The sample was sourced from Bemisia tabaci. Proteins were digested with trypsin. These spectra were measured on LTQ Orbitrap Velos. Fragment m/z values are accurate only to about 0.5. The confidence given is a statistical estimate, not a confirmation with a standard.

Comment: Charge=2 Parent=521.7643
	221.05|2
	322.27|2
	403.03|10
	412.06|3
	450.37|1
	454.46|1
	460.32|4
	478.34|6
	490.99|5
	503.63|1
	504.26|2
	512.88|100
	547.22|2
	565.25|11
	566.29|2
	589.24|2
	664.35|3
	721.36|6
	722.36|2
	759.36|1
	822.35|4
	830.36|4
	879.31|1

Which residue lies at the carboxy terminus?
That is lysine (K).

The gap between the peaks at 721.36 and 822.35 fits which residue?
Measured gap 100.99 versus residue mass 101.05: a match to threonine (T).

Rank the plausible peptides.
YGTGVSPFSK (confidence 99%)

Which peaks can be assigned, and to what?
221.05 b2, 403.03 y8-H2O++, 512.88 precursor-H2O++, 565.25 y5 or b6, 664.35 y6, 721.36 y7, 722.36 y7 isotope, 822.35 y8

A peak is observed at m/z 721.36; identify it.
The annotation at m/z 721.36 is y7, which stands for the last 7 residues (GVSPFSK), charge 1+.

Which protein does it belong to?
Uncharacterized protein (BEMITA_LOCUS8091, A0A9P0AEW0), residues 294 to 303.

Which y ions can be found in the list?
y6, y7 and y8.